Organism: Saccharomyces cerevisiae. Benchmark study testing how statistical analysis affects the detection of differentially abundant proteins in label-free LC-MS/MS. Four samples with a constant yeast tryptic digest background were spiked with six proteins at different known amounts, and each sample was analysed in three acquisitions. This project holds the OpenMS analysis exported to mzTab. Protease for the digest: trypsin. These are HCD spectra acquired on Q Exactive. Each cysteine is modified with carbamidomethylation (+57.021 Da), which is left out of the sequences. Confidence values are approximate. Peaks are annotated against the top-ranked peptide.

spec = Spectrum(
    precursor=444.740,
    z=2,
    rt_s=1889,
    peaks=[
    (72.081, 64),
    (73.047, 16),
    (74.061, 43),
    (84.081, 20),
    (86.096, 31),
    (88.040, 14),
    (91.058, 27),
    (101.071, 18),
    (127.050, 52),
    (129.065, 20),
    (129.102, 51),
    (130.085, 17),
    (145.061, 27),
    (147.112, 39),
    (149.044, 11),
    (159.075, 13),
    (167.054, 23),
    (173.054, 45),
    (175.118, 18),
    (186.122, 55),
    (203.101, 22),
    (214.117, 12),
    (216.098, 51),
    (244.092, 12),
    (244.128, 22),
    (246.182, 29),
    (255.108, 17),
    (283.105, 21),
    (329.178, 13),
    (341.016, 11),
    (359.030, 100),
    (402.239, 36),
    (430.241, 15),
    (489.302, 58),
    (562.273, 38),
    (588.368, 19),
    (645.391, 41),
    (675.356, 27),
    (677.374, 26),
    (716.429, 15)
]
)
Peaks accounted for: 147.11 is y1 +K, 246.18 is y2 +V, 489.30 is y5 +SGV, 588.37 is y6 +V, 645.39 is y7 +G, 716.43 is y8 +A, 173.05 is b2 +GD, 244.09 is b3 +A, 129.10 is y1-H2O, 130.09 is y1-NH3, 283.11 is b4-H2O, 145.06 is a2, 216.10 is a3, 244.13 is int. GVS, 72.08 is imm. V, 84.08 is imm. K-NH3, 88.04 is imm. D
Proposed sequence: GDAGVSGVVK
P(correct): 0.99
Next best: none
Protein match: Superoxide dismutase [Cu-Zn] (SOD1, P00445)
Precursor neutral mass: 887.465 Da